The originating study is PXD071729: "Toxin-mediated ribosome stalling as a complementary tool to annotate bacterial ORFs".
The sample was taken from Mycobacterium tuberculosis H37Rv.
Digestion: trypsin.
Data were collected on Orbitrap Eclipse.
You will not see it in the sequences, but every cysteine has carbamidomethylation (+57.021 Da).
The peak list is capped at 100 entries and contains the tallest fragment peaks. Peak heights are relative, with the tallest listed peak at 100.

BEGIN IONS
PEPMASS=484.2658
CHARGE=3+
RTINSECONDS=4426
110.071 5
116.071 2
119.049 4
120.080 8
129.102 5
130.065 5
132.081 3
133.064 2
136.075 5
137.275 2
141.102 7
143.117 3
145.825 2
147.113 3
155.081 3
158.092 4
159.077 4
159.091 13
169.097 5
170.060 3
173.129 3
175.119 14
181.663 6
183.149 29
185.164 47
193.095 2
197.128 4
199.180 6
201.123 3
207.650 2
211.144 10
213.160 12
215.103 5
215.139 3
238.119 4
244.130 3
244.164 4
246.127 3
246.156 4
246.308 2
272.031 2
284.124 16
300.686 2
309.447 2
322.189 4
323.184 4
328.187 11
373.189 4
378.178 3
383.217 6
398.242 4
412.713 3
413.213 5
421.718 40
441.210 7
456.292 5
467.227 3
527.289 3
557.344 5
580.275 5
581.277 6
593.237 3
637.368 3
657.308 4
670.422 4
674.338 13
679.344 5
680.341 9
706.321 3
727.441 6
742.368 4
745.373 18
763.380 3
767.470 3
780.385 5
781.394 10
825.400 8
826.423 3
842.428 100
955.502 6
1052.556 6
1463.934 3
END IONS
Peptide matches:
  LVDAPLPAW[Trp->Kynurenin]THAR: 0.90
Modified residues: oxidation to kynurenine on W9
Monoisotopic mass: 1449.7728 Da
Mass error: +1.9 ppm
Matched intensity: 64%
Organism: Mycobacterium tuberculosis
Stretches of unproven order: L1-V2, W9-T10
Marked peaks: y1 = 175.119, y2 = 246.156, y3 = 383.217, y5 = 674.338, y6 = 745.373, y6++ = 373.189, y7 = 842.428, y7++ = 421.718, y8 = 955.502, y9 = 1052.556, b2 = 213.160, b3 = 328.187, y1-NH3 = 158.092, y5-NH3 = 657.308, y7-NH3 = 825.400, y7-H2O++ = 412.713, a2 = 185.164, int. AP-CO = 141.102, int. AP = 169.097, int. PL-CO = 183.149, int. PL = 211.144, int. VD = 215.103, int. DAP = 284.124, imm(H) = 110.071, imm(W) = 159.091